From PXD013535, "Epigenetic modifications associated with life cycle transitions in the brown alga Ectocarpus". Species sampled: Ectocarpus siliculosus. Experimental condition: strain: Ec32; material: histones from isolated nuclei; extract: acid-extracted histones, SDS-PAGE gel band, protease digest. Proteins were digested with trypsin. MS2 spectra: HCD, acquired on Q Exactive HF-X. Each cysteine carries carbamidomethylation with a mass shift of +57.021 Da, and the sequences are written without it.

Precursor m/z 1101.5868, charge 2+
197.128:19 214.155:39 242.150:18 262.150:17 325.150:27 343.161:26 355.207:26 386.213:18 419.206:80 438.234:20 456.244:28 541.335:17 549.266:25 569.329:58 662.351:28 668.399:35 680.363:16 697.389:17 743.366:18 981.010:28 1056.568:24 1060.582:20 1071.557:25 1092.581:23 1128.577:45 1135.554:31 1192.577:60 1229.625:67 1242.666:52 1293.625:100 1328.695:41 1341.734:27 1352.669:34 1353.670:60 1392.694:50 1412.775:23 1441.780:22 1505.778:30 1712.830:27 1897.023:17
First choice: QLPSGTLLVTGPYSVNGVPM[Oxidation]R - 90%
Theoretical neutral mass: 2201.1514 Da; Precursor error: +3.5 ppm; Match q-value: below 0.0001; Source protein: 60S ribosomal protein L6 (Esi_0055_0025, D7G468); Taxon: Ectocarpus siliculosus; Observed mass: 2201.159 Da; Residues the ladder does not order: Q1-L2, P3-L7, P12-V18, P19-R21
Matched peaks:
- a2, 214.155
- b2, 242.150
- int. PSGT, 343.161
- y3-64, 355.207
- y3, 419.206
- int. PSGTL, 456.244
- int. PSGTLL, 569.329
- b7-17, 680.363
- b7, 697.389
- y19^2, 981.010
- y10-64, 1071.557
- prec-18^2, 1092.581
- y11-64, 1128.577
- y10, 1135.554
- y11, 1192.577
- y12-64, 1229.625
- y12, 1293.625
- y13-64, 1328.695
- y13, 1392.694
- y14-64, 1441.780
- y14, 1505.778
- y19-64, 1897.023